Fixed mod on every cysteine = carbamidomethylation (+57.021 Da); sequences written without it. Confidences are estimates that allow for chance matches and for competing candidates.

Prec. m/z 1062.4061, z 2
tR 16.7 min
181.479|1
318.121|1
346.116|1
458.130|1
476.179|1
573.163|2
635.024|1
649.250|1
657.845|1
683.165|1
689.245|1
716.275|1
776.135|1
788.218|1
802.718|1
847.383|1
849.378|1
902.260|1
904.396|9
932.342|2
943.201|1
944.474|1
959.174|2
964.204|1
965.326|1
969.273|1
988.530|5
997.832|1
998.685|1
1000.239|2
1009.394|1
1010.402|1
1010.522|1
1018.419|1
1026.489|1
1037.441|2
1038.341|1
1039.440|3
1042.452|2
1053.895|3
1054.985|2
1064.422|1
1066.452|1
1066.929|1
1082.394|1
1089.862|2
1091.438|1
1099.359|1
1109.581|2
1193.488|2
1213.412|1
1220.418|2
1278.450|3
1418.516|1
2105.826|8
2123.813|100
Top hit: GQCEDVNECQGPSSCPSGR (prob. 90%)
Elemental formula: C79H126N28O35S3 | Monoisotopic mass: 2122.8103 Da | Error: -5.9 ppm | Backbone bonds with an ion: 5 of 18 | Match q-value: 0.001 | Neutral mass: 2122.798 Da | Order taken from the database: G1-C3, E4-V6, N7-E8, C9-Q10, P12-R19
Peak labels: 318.121 is a3 | 346.116 is b3 | 458.130 is b4-NH3 | 573.163 is b5-NH3 | 689.245 is b6 | 847.383 is y8 | 904.396 is y9 | 932.342 is b8 | 1053.895 is p-NH3^2 | 1220.418 is b10 | 1418.516 is y13-NH3 | 2123.813 is p

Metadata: The protein sample was treated with trypsin for digestion. The data come from timsTOF Pro.